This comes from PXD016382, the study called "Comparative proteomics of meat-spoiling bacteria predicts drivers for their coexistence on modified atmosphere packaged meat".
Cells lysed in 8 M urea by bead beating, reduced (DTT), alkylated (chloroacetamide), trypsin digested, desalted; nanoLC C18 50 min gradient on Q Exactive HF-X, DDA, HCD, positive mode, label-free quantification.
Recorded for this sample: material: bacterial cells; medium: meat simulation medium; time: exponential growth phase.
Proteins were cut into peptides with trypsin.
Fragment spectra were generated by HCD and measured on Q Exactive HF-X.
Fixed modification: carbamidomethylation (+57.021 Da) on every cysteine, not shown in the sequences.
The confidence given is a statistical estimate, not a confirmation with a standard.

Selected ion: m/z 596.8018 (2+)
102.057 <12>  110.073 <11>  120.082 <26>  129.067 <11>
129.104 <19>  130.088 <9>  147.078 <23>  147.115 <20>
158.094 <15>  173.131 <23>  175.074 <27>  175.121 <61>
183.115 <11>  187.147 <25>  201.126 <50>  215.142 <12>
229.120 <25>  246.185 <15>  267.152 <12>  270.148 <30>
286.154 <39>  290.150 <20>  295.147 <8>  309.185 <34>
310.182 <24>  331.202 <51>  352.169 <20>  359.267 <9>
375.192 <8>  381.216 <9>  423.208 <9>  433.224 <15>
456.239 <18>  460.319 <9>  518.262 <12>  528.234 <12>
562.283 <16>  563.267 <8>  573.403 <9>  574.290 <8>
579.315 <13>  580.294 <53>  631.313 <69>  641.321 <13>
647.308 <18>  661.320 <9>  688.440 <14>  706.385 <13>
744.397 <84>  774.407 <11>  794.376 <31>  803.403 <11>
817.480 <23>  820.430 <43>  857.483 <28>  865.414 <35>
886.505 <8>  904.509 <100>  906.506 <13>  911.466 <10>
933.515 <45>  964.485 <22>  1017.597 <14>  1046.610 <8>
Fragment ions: y1 175.12, a2 201.13, y7 865.41, y6 794.38, immonium F 120.08, b2 229.12, b3-H2O 310.18, y8 964.49, y2 290.15, y5 647.31, y1-NH3 158.09, y4 518.26, a1 102.06, b4-H2O 381.22
Call: EVVAFEIDDR
How sure: firm
Modified residues: none
Molecular formula: C52H81N13O19
Share of listed intensity explained: 25%
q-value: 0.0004
Observed mass: 1191.589 Da
Residues the ladder does not order: E1-V2, I7-D8
Another precursor seems to contribute: SSISEDLTIVK, 2+, precursor 596.34. Ions: y1 147.12, b2 175.07, y2 246.19, y3 359.27, b4 375.19, y4 460.32, y5 573.40, y7 817.48, y8 904.51, y9 1017.60